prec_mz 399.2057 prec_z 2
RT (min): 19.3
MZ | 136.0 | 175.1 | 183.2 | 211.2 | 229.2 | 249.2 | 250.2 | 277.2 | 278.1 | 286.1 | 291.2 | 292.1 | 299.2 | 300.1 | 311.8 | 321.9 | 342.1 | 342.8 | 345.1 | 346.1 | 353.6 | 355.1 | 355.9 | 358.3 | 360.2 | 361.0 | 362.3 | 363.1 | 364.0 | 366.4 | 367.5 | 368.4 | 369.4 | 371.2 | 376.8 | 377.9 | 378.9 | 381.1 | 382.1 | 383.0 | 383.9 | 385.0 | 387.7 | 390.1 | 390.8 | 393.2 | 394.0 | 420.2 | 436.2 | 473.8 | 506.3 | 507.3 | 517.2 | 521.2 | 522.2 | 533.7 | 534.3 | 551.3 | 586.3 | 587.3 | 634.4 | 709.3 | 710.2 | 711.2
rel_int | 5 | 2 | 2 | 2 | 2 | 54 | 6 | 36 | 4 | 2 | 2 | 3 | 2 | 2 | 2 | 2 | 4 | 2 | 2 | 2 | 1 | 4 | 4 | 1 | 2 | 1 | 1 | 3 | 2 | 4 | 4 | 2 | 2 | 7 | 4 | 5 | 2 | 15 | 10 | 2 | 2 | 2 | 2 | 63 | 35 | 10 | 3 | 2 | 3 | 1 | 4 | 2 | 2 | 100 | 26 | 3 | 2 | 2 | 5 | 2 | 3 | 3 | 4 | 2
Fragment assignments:
249.2,a2+
277.2,b2+
390.1,precursor-H2O++
521.2,y5+
522.2,y5+ isotope
634.4,y6+
Potential peptides: {"YITESGK": "strong"}
Formula: C35H56N8O13; Precursor mass error: +0.2 ppm; Matched intensity: 57%; Bond coverage: 2 of 6; Specificity: one end was not made by the enzyme

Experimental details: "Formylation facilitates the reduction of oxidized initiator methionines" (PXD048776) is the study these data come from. Sampled organism(s): Escherichia coli. The study asks how formylation or acetylation of initiator methionines affects their oxidation and their enzymatic reduction by methionine sulfoxide reductases. These two runs appear to be in vitro assays of a formylated MobB N-terminal substrate reduced by MsrA or by MsrB. Sample conditions: method: C18 nanoLC, Orbitrap Fusion Lumos, positive mode, DDA CID. Proteolysis was carried out with trypsin. Fragmentation technique: CID. Fragments were measured at unit resolution, so match them within 0.5 m/z.